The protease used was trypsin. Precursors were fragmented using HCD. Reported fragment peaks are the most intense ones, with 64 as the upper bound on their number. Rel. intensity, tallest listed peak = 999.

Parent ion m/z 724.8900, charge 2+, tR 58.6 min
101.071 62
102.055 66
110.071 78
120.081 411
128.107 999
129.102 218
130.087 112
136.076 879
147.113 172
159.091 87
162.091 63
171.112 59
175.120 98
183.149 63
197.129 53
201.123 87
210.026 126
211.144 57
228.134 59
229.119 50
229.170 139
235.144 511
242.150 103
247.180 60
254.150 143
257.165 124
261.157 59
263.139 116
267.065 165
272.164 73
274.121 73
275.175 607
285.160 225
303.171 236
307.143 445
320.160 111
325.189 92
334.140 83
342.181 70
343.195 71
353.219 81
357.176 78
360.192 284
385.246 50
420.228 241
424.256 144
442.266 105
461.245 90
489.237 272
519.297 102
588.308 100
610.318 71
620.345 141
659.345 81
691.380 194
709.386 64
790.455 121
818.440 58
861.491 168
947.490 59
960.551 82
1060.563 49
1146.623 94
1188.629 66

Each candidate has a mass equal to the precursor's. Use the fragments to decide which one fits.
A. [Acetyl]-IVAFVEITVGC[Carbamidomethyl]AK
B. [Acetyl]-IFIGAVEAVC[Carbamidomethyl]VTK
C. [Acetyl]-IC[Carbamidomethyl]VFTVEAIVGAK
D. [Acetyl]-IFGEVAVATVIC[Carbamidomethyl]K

D, peptide [Acetyl]-IFGEVAVATVIC[Carbamidomethyl]K.

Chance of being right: 0.90
Peaks accounted for:
* 128.11 = a1
* 275.18 = a2
* 307.14 = y2
* 120.08 = imm(F)
* 360.19 = b3
* 489.24 = b4
* 420.23 = y3
* 303.17 = b2
* 285.16 = b2-H2O
* 129.10 = y1-H2O
* 691.38 = y6
* 147.11 = y1
* 861.49 = y8
* 620.35 = y5
* 790.46 = y7
* 130.09 = y1-NH3
* 242.15 = AVA internal
* 519.30 = y4
* 588.31 = b5
* 1146.62 = y11
* 201.12 = TV internal
* 334.14 = FGE internal
* 960.55 = y9
* 659.35 = b6
* 357.18 = GEVA internal
* 274.12 = IC[Carbamidomethyl] internal
* 343.20 = AVAT internal
* 342.18 = b3-H2O
* 102.06 = imm(E)
* 171.11 = VA internal
* 229.12 = EV internal
* 385.25 = ATVI internal